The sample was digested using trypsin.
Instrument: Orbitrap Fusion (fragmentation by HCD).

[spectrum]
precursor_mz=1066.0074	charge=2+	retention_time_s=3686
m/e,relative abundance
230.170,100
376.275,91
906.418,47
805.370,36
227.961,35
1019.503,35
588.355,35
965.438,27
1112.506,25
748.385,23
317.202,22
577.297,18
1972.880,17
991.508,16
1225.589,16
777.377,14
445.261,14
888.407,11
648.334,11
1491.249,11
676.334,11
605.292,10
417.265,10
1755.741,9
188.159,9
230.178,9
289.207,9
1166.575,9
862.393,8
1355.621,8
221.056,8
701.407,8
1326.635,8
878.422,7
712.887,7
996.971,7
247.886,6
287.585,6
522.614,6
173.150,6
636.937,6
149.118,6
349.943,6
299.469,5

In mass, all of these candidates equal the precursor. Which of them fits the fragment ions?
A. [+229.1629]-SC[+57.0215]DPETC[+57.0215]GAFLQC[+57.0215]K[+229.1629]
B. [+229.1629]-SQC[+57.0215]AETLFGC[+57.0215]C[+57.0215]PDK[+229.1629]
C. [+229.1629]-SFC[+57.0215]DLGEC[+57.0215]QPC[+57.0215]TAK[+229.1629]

B, that is, [+229.1629]-SQC[+57.0215]AETLFGC[+57.0215]C[+57.0215]PDK[+229.1629].

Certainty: 99%
Assignments:
* 230.170 = whole tag
* 376.275 = y1
* 906.418 = b6
* 805.370 = b5
* 1019.503 = b7
* 588.355 = y3
* 965.438 = y6
* 1112.506 = y7
* 748.385 = y4
* 317.202 = b1
* 577.297 = a3
* 991.508 = a7
* 1225.589 = y8
* 777.377 = a5
* 445.261 = b2
* 888.407 = b6-H2O
* 648.334 = a4
* 676.334 = b4
* 605.292 = b3
* 417.265 = a2
* 1755.741 = b13
* 289.207 = a1
* 1166.575 = b8
* 1326.635 = y9
* 878.422 = a6